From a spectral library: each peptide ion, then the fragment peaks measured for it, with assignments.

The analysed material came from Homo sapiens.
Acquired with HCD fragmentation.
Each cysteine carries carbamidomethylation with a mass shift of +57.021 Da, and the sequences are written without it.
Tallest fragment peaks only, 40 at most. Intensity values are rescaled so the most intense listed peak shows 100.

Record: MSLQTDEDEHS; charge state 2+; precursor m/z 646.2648
110.0727 (int. 32.2) (H immonium)
131.1194 (int. 17.2)
146.0647 (int. 32.2)
173.1301 (int. 43.2) (int. SL-CO)
191.0867 (int. 43.3) (a(2))
201.0706 (int. 42.9) (b(2)-H2O)
201.1251 (int. 19.3) (int. SL)
213.9942 (int. 30.7)
219.0820 (int. 49.9) (b(2))
225.1001 (int. 29.2) (y(2)-H2O)
242.1522 (int. 46.3) (int. LQ)
243.1109 (int. 52.2) (y(2))
249.1010 (int. 27.1) (int. EH-H2O)
255.0222 (int. 37.3)
256.0041 (int. 15.2)
267.1109 (int. 25.3) (int. EH)
273.0320 (int. 62.5)
274.0157 (int. 28.5)
284.0119 (int. 69.7)
314.1559 (int. 85.6) (b(3)-H2O)
315.0428 (int. 54.7)
354.1443 (int. 31.7) (y(3)-H2O)
372.1542 (int. 29.4) (y(3))
377.1845 (int. 25.3)
453.9793 (int. 16.0)
455.9718 (int. 19.4)
471.9932 (int. 37.6)
479.9741 (int. 16.1)
487.1818 (int. 21.9) (y(4))
496.9980 (int. 100.0)
598.2158 (int. 20.3) (y(5)-H2O)
616.2245 (int. 25.2) (y(5))
699.2670 (int. 16.6)
727.2584 (int. 27.2)
731.2504 (int. 44.3) (y(6))
814.2924 (int. 19.9) (y(7)-H2O)
832.3036 (int. 99.6) (y(7))
925.3265 (int. 27.6)
942.3496 (int. 23.7) (y(8)-H2O)
943.3367 (int. 71.2) (y(8)-NH3)
Assignment confidence: confident, 99%